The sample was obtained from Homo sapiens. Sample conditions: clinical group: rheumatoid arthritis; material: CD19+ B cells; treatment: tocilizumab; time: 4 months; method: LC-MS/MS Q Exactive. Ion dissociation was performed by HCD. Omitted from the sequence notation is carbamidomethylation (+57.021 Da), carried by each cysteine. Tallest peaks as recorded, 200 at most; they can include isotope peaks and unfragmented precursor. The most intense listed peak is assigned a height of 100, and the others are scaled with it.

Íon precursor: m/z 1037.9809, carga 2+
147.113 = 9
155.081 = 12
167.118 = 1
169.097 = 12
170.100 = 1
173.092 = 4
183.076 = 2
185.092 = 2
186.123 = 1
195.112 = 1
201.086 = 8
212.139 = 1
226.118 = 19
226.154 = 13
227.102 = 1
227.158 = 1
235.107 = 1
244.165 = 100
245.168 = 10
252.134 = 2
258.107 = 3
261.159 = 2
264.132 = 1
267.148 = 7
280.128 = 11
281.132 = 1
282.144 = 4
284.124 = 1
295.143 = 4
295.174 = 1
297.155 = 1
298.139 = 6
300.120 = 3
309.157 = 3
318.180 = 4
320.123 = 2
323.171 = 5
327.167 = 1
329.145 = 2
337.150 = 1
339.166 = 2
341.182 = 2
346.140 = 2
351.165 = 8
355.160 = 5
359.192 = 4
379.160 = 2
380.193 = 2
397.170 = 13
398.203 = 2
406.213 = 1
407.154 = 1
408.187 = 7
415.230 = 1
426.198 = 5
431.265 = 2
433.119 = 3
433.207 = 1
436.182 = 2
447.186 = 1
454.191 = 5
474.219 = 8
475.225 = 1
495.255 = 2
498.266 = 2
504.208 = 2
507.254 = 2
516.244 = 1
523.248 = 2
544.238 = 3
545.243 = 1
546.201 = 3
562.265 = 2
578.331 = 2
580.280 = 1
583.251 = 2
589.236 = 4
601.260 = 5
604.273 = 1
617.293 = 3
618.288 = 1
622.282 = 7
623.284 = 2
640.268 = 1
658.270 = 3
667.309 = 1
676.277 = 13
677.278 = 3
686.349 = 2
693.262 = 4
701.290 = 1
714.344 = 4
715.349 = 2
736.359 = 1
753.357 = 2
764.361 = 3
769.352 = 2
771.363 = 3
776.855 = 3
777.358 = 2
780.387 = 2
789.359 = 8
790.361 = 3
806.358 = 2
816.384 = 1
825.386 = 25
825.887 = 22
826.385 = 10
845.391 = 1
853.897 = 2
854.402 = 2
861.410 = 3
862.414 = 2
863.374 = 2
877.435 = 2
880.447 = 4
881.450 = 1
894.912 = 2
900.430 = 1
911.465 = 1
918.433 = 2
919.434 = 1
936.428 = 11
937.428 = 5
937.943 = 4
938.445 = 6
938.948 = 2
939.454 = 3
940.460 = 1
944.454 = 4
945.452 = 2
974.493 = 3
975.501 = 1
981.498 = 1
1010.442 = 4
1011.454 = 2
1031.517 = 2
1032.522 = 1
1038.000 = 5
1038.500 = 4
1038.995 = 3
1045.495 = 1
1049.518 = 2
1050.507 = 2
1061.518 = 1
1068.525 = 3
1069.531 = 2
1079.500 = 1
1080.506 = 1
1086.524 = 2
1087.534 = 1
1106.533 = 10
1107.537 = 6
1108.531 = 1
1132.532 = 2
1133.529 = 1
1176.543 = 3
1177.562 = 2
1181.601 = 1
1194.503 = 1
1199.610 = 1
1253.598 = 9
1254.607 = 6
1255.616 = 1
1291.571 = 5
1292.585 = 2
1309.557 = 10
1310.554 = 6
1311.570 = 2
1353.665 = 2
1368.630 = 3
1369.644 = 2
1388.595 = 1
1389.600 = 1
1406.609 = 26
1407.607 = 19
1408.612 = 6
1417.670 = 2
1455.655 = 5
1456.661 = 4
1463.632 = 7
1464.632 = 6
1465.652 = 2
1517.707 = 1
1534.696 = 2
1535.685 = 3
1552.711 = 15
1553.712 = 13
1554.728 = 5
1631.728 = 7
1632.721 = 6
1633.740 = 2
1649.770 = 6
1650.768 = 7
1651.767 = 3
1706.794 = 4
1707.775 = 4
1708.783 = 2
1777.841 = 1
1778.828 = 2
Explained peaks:
- 147.113: y1
- 155.081: GP internal
- 167.118: PP-CO internal
- 169.097: AP internal
- 170.100: AP internal M+1
- 173.092: a2
- 183.076: b2-H2O
- 185.092: PS internal
- 195.112: PP internal
- 201.086: b2
- 226.118: PAG internal
- 226.154: y2-H2O
- 227.158: y2-H2O M+1
- 244.165: y2
- 245.168: y2 M+1
- 252.134: GPP internal
- 261.159: LF internal
- 264.132: PPS-H2O internal
- 280.128: b3-H2O
- 281.132: b3-H2O M+1
- 282.144: PPS internal
- 297.155: APAG internal
- 298.139: b3
- 300.120: PSD internal
- 318.180: FGL internal
- 320.123: DFG internal
- 323.171: PAGP internal
- 339.166: GPPS internal
- 341.182: y3-H2O
- 351.165: b4-H2O
- 359.192: y3
- 397.170: PPSD internal
- 398.203: a5
- 407.154: SDFG internal
- 408.187: b5-H2O
- 426.198: b5
- 431.265: GLFL internal
- 433.119: SDDD internal
- 433.207: DFGL internal
- 447.186: PSDF internal
- 474.219: y4
- 475.225: y4 M+1
- 495.255: a6
- 504.208: PSDFG internal
- 507.254: PAGPPS internal
- 523.248: b6
- 544.238: PPSDF internal
- 545.243: PPSDF internal M+1
- 601.260: PPSDFG internal
- 617.293: PSDFGL internal
- 658.270: y6-H2O
- 676.277: y6
- 677.278: y6 M+1
- 776.855: y14++
- 777.358: y14++ M+1
- 789.359: y7
- 790.361: y7 M+1
- 816.384: y15-H2O++
- 825.386: y15++
- 825.887: y15++ M+1
- 826.385: y15++ M+2
- 845.391: y16-NH3++
- 853.897: y16++
- 854.402: y16++ M+1
- 936.428: y8
- 937.428: y8 M+1
- 937.943: y18++
- 938.445: y18++ M+1
- 938.948: y18++ M+2
- 939.454: y18++ M+3
- 1049.518: y9
- 1106.533: y10
- 1107.537: y10 M+1
- 1108.531: y10 M+2
- 1253.598: y11
- 1254.607: y11 M+1
- 1255.616: y11 M+2
- 1368.630: y12
- 1369.644: y12 M+1
- 1455.655: y13
- 1456.661: y13 M+1
- 1534.696: y14-H2O
- 1535.685: y14-NH3
- 1552.711: y14
- 1553.712: y14 M+1
- 1554.728: y14 M+2
- 1649.770: y15
- 1650.768: y15 M+1
- 1651.767: y15 M+2
- 1706.794: y16
Call: EAPAGPPSDFGLFLSDDDPK, probability 0.99
Modifications: none | Calculated monoisotopic mass: 2073.9531 Da | Mass error: -2.8 ppm | Matched intensity: 65% | Bond coverage: 17 of 19 | Species: Homo sapiens | Observed mass: 2073.947 Da | Residues whose order the peaks leave open: E1-A2, S15-D16